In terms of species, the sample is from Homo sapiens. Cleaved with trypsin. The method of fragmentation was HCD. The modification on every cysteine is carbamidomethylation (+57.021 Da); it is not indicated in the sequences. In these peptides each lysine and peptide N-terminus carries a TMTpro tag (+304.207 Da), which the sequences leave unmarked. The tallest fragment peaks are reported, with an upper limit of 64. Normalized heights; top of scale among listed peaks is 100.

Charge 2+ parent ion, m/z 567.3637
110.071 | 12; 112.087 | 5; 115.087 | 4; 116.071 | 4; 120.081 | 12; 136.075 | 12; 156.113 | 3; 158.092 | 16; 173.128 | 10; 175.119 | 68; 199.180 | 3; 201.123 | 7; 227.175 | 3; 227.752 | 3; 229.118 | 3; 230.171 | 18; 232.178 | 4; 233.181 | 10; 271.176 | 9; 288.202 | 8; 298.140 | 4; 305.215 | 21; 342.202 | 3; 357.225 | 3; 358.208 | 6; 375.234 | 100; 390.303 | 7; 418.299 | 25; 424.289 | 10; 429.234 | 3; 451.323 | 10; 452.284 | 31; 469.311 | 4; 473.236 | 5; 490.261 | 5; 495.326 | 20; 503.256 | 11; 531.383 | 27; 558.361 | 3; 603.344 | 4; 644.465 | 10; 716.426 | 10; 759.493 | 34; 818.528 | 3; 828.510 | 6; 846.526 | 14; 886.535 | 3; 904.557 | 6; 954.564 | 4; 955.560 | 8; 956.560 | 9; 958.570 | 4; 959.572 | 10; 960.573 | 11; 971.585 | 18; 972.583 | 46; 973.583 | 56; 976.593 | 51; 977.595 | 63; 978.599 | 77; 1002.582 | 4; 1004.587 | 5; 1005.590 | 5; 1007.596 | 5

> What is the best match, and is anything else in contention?
LLLDSLR (confidence 0.99)

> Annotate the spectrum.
{"112.087": "immonium R-NH3", "158.092": "y1-NH3", "175.119": "y1", "271.176": "y2-NH3", "288.202": "y2", "305.215": "cleaved tag", "342.202": "int. LLD", "357.225": "y3-H2O", "358.208": "y3-NH3", "375.234": "y3", "390.303": "a1", "418.299": "b1", "429.234": "int. LLDS", "473.236": "y4-NH3", "490.261": "y4", "531.383": "b2", "558.361": "parent-H2O++", "603.344": "y5", "644.465": "b3", "716.426": "y6", "759.493": "b4", "818.528": "a5", "828.510": "b5-H2O", "846.526": "b5"}

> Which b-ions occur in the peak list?
b1, b2, b3, b4 and b5.

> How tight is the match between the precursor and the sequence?
The deviation from the calculated m/z of 567.3643 is -1.1 ppm.